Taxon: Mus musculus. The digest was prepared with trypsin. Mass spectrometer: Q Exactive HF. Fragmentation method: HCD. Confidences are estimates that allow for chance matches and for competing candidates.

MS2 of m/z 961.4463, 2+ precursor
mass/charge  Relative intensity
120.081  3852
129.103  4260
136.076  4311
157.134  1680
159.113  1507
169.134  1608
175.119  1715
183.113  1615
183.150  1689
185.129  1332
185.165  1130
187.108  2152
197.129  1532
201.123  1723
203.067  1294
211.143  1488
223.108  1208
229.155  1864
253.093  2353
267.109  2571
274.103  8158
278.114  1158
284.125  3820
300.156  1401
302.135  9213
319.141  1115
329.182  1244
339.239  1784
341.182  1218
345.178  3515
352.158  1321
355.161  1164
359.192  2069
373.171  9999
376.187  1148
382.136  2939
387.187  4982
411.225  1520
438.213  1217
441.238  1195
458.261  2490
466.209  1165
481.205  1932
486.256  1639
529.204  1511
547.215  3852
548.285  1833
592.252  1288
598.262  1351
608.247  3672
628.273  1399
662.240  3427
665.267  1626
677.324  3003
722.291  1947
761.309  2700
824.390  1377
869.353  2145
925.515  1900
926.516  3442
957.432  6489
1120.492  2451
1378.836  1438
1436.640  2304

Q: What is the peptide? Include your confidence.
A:
1. VSDAISTQYPVVDHEFD: near certain

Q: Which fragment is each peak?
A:
* 120.081 = F immonium
* 136.076 = Y immonium
* 159.113 = a2
* 187.108 = b2
* 274.103 = internal-SDA
* 284.125 = b3-H2O
* 300.156 = internal-DAI
* 302.135 = b3
* 345.178 = a4
* 355.161 = b4-H2O
* 373.171 = b4
* 382.136 = internal-DHE
* 387.187 = internal-SDAI
* 411.225 = internal-PVVD
* 458.261 = a5
* 481.205 = internal-VDHE
* 486.256 = b5
* 529.204 = y4-H2O
* 547.215 = y4
* 548.285 = internal-PVVDH
* 662.240 = y5
* 677.324 = internal-PVVDHE
* 761.309 = y6
* 957.432 = y8
* 1120.492 = y9
* 1436.640 = y12

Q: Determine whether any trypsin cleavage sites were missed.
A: None were missed.

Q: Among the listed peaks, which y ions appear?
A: y4, y5, y6, y8, y9 and y12.